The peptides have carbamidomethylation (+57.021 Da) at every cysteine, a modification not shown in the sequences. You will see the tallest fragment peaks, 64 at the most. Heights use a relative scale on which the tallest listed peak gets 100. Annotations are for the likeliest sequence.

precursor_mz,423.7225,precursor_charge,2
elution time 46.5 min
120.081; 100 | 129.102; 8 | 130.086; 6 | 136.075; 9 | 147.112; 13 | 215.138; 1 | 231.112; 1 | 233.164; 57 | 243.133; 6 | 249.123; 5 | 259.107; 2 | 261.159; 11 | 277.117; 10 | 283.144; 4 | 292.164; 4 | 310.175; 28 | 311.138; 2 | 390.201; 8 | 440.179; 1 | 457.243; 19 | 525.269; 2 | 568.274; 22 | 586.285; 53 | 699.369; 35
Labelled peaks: 147.11 y1 +K; 310.18 y2 +Y; 457.24 y3 +F; 586.29 y4 +E; 699.37 y5 +L; 261.16 b2 +FL; 390.20 b3 +E; 129.10 y1-H2O; 130.09 y1-NH3; 292.16 y2-H2O; 568.27 y4-H2O; 233.16 a2; 215.14 int(LE-CO); 243.13 int(LE); 249.12 int(EF-CO); 259.11 int(EF-H2O); 277.12 int(EF); 283.14 int(FY-CO); 311.14 int(FY); 440.18 int(EFY); 120.08 immonium F; 136.08 immonium Y
Putative peptide: FLEFYK
Estimated confidence: near certain
Calculated monoisotopic mass: 845.4323 Da
Intensity explained: 99%

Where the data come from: Organism(s): Homo sapiens. The peptides result from digestion with trypsin. The fragmentation method was HCD.